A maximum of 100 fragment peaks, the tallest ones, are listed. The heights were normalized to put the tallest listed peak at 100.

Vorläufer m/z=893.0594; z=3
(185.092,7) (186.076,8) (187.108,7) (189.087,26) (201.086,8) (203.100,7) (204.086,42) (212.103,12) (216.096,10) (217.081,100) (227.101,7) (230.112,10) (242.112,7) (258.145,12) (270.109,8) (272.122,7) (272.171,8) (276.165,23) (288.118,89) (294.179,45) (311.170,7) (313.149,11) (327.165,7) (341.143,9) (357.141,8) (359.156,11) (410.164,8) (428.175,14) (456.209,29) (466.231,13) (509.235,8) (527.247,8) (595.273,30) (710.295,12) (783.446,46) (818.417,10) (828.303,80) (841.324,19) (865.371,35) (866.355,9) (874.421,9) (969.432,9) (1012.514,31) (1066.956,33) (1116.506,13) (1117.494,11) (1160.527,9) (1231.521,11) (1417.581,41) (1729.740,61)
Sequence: SEAASVSTTNPSQGEDFKMDEGN(deam)FK, 98%
Elemental formula: C111H169N29O46S
Precursor error: +2.5 ppm
Share of listed intensity explained: 65%
Bonds covered: 14 of 24
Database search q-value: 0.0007
Source protein: Neural cell adhesion molecule 1 (NCAM1, A0A1D5R867)
Taxon: Macaca mulatta
Annotated peaks:
294.179 → y2
466.231 → y4
595.273 → y5
710.295 → y6
841.324 → y7
969.432 → y8
1116.506 → y9
1231.521 → y10
1417.581 → y12
1729.740 → y15
865.371 → y15++
1066.956 → y19++
217.081 → b2
288.118 → b3
359.156 → b4
270.109 → b3-H2O
341.143 → b4-H2O
428.175 → b5-H2O
527.247 → b6-H2O
189.087 → a2
185.092 → internal-PS
187.108 → internal-SV
201.086 → internal-EA
203.100 → internal-TT
212.103 → internal-NP
216.096 → internal-TN
230.112 → internal-AAS
258.145 → internal-ASV
272.122 → internal-EAA
313.149 → internal-TNP

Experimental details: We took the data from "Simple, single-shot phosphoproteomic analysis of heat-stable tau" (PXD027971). Organisms in this study: Macaca mulatta and Rattus norvegicus. The sample: material: dorsolateral prefrontal cortex; time: 19.5 years of age; age group: aged, low tau phosphorylation; extract: heat-stable fraction, total lysate (unenriched). The protein sample was treated with trypsin for digestion. Mass spectrometer: Q Exactive.